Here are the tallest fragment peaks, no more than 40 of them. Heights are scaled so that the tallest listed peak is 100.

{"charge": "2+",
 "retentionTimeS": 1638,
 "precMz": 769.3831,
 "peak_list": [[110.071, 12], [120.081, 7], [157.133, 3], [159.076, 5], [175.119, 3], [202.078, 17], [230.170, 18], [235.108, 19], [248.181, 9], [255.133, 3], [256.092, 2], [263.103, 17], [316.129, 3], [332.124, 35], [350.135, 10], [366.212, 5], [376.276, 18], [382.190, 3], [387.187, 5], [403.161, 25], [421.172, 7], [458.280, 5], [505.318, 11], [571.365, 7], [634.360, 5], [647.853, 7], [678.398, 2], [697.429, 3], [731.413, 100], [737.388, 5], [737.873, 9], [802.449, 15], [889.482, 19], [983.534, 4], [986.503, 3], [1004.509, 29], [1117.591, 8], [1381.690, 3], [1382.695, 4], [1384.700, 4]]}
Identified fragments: y1 +K(+229.16) (376.276), y2 +E (505.318), y3 +E (634.360), y4 +P (731.413), y5 +A (802.449), y6 +S (889.482), y7 +D (1004.509), y8 +I (1117.591), b2 +DF (263.103), b3 +S (350.135), b4 +A (421.172), y7-H2O (986.503), b3-H2O (332.124), b4-H2O (403.161), a2 (235.108), int SA (159.076), int SAID (387.187), immonium F (120.081), intact tag (230.170)
Top hit: DFSAIDSAPEEK(+229.16) [0.99]
Modifications: a TMT 6/10/11-plex tag on K12
Theoretical neutral mass: 1536.7511 Da
Precursor mass error: +0.4 ppm
Matched intensity: 76%
Cleavages seen: 10 of 11
Precursor neutral mass: 1536.752 Da

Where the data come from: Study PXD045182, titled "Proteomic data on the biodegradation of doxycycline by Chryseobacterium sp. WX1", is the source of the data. Sampled organism(s): Chryseobacterium sp. P567. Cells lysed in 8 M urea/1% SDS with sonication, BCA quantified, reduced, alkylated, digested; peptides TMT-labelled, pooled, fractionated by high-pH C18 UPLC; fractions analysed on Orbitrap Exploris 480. Recorded for this sample: strain: WX1; material: cells; time: 24 h; medium: doxycycline degradation medium. The digesting enzyme was trypsin. Instrument: Orbitrap Exploris 480, HCD.